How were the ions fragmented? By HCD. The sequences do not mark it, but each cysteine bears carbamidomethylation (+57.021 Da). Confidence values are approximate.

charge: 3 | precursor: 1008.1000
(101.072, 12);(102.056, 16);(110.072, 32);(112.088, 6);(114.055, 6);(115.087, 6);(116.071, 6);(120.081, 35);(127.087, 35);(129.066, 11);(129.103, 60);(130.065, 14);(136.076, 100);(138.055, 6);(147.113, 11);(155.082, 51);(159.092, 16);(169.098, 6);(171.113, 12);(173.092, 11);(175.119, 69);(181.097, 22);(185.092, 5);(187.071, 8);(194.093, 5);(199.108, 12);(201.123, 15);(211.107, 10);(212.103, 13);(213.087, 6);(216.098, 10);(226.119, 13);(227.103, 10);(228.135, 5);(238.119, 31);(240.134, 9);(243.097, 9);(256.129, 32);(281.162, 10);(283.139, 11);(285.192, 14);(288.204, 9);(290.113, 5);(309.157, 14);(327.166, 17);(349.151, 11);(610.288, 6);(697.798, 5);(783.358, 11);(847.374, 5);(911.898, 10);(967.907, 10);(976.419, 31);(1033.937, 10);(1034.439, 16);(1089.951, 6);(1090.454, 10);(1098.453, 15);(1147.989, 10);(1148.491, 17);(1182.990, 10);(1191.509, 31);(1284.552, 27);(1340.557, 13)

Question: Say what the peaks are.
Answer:
y1	175.119
y10^2	697.798
y13^2	847.374
y14^2	911.898
y15^2	976.419
y16^2	1033.937
y17^2	1098.453
y18^2	1147.989
y19^2	1191.509
y20^2	1284.552
b2	155.082
b3	256.129
b4	327.166
y15-17^2	967.907
y17-17^2	1089.951
y19-17^2	1182.990
b3-18	238.119
b4-18	309.157
a2	127.087
a3	228.135
internal-AV	171.113
internal-TA	173.092
internal-PT-18	181.097
internal-PT	199.108
immonium Q	101.072
immonium E	102.056
immonium H	110.072
immonium R-17	112.088
immonium W	159.092
y16^2 M+1	1034.439
y17-17^2 M+1	1090.454
y18^2 M+1	1148.491

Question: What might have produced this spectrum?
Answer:
  GPTAQWSVEDEEEAVHEQCQHERDR | firm

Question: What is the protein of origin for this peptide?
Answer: Lymphocyte-specific protein 1 (LSP1, P33241), residues 18 to 42.

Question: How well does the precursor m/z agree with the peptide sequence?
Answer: A theoretical m/z of 1008.1042 puts the error at -4.2 ppm.

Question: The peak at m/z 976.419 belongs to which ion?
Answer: m/z: 976.419 | Ion: y15^2 | Description: the last 15 residues (EEEAVHEQCQHERDR), charge 2+

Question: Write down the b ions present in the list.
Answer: b2, b3 and b4.